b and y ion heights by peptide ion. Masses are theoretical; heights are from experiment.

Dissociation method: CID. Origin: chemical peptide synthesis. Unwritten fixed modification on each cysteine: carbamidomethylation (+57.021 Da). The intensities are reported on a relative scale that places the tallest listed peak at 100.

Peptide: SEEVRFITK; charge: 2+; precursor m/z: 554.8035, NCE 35
217.0819 15 b2+
248.1605 27 y2+
346.1245 12 b3+
361.2445 6 y3+
374.6848 2 b6++
382.2449 22 y6++
446.7662 55 y7++
481.7507 6 b8++
508.3130 9 y4+
511.2875 10 y8++
601.2940 11 b5+
664.4141 17 y5+
748.3624 12 b6+
763.4825 25 y6+
861.4465 100 b7+
892.5251 27 y7+
962.4942 50 b8+

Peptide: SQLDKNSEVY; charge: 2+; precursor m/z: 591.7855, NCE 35
182.0812 14 y1+
216.0979 16 b2+
281.1496 23 y2+
329.1819 8 b3+
387.1931 2 b7++
410.1922 5 y3+
427.6982 2 y7++
444.2089 14 b4+
451.7143 14 b8++
484.2402 15 y8++
497.2242 5 y4+
501.2485 100 b9++
548.2695 7 y9++
572.3038 5 b5+
611.2672 1 y5+
686.3468 3 b6+
739.3621 3 y6+
773.3788 5 b7+
854.3890 18 y7+
902.4214 61 b8+
967.4731 28 y8+
1001.4898 47 b9+

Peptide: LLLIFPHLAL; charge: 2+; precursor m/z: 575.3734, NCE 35
227.1754 40 b2+
316.2231 1 y3+
340.2595 43 b3+
349.2052 1 y6++
405.7473 1 y7++
453.2820 57 y4+
462.2893 46 y8++
474.3075 4 b8++
509.8260 38 b9++
518.8313 14 y9++
550.3348 44 y5+
600.4119 20 b5+
697.4647 100 b6+
810.4872 65 y7+
834.5236 2 b7+
923.5713 85 y8+
947.6077 2 b8+
1018.6448 8 b9+
1036.6554 4 y9+

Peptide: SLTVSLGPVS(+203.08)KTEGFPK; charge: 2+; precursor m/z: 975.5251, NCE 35
302.1711 5 b3+
391.2340 3 y3+
401.2395 5 b4+
448.2554 31 y4+
488.2715 9 b5+
548.7797 6 y8++
577.2980 8 y5+
601.3555 5 b6+
636.8559 2 b11++
646.8403 1 y10++
658.3770 8 b7+
675.3510 11 y11++
678.3457 14 y6+
687.3798 2 b12++
731.8930 11 y12++
751.9011 1 b13++
755.4298 1 b8+
775.4091 21 y13++
780.4118 1 b14++
806.4407 8 y7+
824.9432 17 y14++
853.9460 2 b15++
854.4982 6 b9+
902.4724 5 b16++
932.0091 7 y16++
1096.5521 11 y8+
1144.6096 2 b10+
1195.6205 3 y9+
1272.7046 1 b11+
1292.6732 64 y10+
1349.6947 100 y11+
1373.7522 4 b12+
1462.7788 13 y12+
1502.7948 14 b13+
1549.8108 20 y13+
1648.8793 3 y14+
1706.8848 9 b15+
1749.9269 11 y15+